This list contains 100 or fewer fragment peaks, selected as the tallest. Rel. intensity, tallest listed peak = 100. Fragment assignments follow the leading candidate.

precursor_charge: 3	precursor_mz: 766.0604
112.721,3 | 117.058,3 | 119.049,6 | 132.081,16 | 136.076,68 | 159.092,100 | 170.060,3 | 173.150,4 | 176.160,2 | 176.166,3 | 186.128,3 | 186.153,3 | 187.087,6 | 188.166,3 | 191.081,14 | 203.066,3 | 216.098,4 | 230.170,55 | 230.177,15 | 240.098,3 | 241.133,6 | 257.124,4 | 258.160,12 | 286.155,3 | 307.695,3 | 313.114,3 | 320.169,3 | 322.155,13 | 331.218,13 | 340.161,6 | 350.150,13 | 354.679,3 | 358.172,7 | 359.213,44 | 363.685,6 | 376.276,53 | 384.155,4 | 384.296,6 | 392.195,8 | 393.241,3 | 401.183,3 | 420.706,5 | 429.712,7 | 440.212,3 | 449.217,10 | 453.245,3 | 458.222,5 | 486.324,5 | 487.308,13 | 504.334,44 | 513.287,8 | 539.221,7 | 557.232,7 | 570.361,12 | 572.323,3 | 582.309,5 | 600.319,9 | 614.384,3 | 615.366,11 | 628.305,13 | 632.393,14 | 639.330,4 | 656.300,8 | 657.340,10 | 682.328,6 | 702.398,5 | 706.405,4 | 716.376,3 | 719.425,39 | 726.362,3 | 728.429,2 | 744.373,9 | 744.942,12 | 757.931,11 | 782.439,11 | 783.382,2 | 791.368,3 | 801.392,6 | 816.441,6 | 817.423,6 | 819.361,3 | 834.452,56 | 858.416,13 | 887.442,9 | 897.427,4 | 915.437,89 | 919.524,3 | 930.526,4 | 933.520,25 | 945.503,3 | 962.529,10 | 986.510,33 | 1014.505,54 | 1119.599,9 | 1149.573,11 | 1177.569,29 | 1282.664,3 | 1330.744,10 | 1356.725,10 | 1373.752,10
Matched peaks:
  376.276 y1
  504.334 y2
  632.393 y3
  719.425 y4
  834.452 y5
  933.520 y6
  1119.599 y7
  1282.664 y8
  359.213 b1
  513.287 b3
  600.319 b4
  657.340 b5
  744.373 b6
  801.392 b7
  858.416 b8
  915.437 b9
  1014.505 b10
  1177.569 b11
  486.324 y2-H2O
  487.308 y2-NH3
  614.384 y3-H2O
  615.366 y3-NH3
  702.398 y4-NH3
  816.441 y5-H2O
  817.423 y5-NH3
  582.309 b4-H2O
  639.330 b5-H2O
  726.362 b6-H2O
  783.382 b7-H2O
  897.427 b9-H2O
  331.218 a1
  572.323 a4
  716.376 a6
  887.442 a9
  986.510 a10
  1149.573 a11
  203.066 internal DS
  216.098 internal SQ
  257.124 internal QQ
  258.160 internal WV-CO
  286.155 internal WV
  322.155 internal YW-CO
  350.150 internal YW
  401.183 internal WVD
  449.217 internal VYW
  136.076 Imm-Y
  159.092 Imm-W
  230.170 cleaved tag
Peptide matches:
1. (+229.16)-EPGSGSGGGVYWVDSQQK(+229.16) (0.99)
Modified residues: a TMT 6/10/11-plex tag on the N-terminus and a TMT 6/10/11-plex tag on K18 | Chemical formula: C95[13C]8H156N24[15N]2O33 | Calculated mass: 2295.1537 Da | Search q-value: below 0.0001 | From protein: Exosome complex component RRP40 (EXOSC3, Q9NQT5) | Protein's organism: Homo sapiens | Order taken from the database: P2-G3

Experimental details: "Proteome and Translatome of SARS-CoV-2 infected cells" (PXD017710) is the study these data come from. The sample is from Homo sapiens. Sample details: run type: fraction series; material: cells; fraction: 3. The peptides result from digestion with trypsin. Acquisition: HCD on Q Exactive HF.